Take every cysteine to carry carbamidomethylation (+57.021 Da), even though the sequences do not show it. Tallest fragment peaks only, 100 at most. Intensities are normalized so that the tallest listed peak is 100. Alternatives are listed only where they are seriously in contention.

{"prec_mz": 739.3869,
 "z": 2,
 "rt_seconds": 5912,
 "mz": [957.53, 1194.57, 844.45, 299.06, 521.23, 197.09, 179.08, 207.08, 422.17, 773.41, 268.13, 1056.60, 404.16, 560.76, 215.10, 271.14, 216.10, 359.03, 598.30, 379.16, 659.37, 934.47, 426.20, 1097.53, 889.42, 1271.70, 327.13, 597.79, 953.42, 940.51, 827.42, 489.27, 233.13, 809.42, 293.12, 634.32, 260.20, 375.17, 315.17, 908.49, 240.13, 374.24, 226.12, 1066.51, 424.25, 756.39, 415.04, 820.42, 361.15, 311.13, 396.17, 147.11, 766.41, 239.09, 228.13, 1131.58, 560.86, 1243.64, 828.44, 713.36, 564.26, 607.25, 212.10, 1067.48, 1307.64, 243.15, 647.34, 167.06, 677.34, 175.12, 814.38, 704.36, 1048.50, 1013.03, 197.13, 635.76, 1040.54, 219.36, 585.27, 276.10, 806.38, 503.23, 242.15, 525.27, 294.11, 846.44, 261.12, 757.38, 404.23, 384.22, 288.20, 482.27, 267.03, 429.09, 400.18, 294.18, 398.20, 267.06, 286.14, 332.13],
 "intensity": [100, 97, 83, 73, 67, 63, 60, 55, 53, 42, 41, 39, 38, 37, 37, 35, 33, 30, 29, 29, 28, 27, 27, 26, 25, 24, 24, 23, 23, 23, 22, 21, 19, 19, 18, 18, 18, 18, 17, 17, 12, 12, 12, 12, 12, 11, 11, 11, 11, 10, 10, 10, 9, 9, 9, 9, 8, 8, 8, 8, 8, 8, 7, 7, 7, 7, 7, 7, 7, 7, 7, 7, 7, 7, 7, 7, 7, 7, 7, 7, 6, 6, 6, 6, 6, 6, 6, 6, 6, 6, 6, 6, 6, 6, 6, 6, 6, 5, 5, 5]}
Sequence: (carb)-YSQVLANGLDNKL
Certainty: almost certain
PTMs: carbamylation on the N-terminus | Formula: C64H104N18O22 | Bonds covered: 10 of 12 | Protein match: Small ribosomal subunit protein uS13 (RPS18, P62269) | Residues: 95-107 | Order taken from the database: G8-L9, K12-L13
Matched peaks: y(9) (957.53), y(8) (844.45), b(4) (521.23), a(1) (179.08), b(1) (207.08), b(3) (422.17), y(7) (773.41), y(10) (1056.60), b(3)-H2O (404.16), y(6) (659.37), y(12) (1271.70), y(9)-NH3 (940.51), y(8)-NH3 (827.42), y(4) (489.27), b(5) (634.32), y(2) (260.20), internal SQV (315.17), y(3) (374.24), y(7)-NH3 (756.39), b(2)-H2O (276.10), b(4)-H2O (503.23), b(2) (294.11), internal NGLD (400.18), internal GLD (286.14)

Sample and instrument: Taxon: Homo sapiens. The technique used to fragment the peptides was HCD.